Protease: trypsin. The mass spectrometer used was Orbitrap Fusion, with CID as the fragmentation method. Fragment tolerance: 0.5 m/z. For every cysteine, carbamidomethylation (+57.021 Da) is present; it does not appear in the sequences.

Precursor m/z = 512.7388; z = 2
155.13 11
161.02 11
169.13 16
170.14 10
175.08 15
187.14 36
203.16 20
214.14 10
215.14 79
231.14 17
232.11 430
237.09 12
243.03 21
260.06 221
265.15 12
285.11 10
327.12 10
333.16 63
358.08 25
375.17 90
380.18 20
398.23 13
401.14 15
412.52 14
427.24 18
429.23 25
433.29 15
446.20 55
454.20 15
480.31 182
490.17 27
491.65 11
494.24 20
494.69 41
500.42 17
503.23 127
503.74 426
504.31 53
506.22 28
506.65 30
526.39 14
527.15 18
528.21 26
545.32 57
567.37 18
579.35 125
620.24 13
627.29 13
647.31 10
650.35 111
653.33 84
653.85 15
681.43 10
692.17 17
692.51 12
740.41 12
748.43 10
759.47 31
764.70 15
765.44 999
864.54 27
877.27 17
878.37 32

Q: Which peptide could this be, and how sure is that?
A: {"CVDAVFGEK": 0.99}

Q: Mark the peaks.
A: 232.11: a2, 260.06: b2, 333.16: y3, 375.17: b3, 446.20: b4, 480.31: y4, 503.74: p-H2O^2, 528.21: b5-NH3, 545.32: b5, 579.35: y5, 650.35: y6, 765.44: y7, 864.54: y8, 878.37: b8